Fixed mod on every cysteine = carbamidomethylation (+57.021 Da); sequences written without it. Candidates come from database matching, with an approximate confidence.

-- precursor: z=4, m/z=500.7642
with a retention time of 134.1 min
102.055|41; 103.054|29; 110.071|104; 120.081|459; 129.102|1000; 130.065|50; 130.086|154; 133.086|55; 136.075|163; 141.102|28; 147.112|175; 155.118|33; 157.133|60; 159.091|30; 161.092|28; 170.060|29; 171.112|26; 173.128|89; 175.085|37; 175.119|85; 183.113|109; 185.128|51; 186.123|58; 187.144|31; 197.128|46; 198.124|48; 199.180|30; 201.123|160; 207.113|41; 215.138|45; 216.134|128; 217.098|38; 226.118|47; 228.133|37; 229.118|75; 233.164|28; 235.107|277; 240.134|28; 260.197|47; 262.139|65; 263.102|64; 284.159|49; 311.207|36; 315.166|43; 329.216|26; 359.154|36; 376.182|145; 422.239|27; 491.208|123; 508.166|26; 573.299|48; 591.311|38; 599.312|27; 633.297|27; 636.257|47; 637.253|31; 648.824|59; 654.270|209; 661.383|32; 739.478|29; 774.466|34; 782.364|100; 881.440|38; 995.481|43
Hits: {"IDFSKLTSLNVKYN[Deamidated]NDK": "90%", "IDFSKLTSLNVKYNN[Deamidated]DK": "10%"}
The fragments leave the site open.
Modifications: deamidation on N14
Molecular formula: C89H142N22O30
Theoretical neutral mass: 1999.0262 Da
Observed mass: 1999.028 Da
Assignments for the leading candidate: [(147.112, "y1"), (262.139, "y2"), (491.208, "y4"), (654.270, "y5"), (782.364, "y6"), (881.440, "y7"), (995.481, "y8"), (648.824, "y11 2+"), (229.118, "b2"), (376.182, "b3"), (591.311, "b5"), (129.102, "y1-H2O"), (130.086, "y1-NH3"), (359.154, "y3-NH3"), (636.257, "y5-H2O"), (573.299, "b5-H2O"), (201.123, "a2"), (187.144, "internal LT-CO"), (197.128, "internal LT-H2O"), (198.124, "internal SK-H2O"), (207.113, "internal FS-CO"), (215.138, "internal LT"), (216.134, "internal SK"), (217.098, "internal FS-H2O"), (228.133, "internal LN"), (235.107, "internal FS"), (263.102, "internal DF"), (311.207, "internal SKL-H2O"), (315.166, "internal SLN"), (329.216, "internal SKL"), (508.166, "internal YN[Deamidated]ND"), (120.081, "F immonium"), (136.075, "Y immonium")]

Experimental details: Species sampled: Homo sapiens. Sample conditions: material: fibroblast cells; treatment: interleukin 1-beta; extract: nuclear protein fraction; method: data-dependent LC-MS/MS, Q Exactive, label-free. The protease here was trypsin. The fragmentation method was HCD.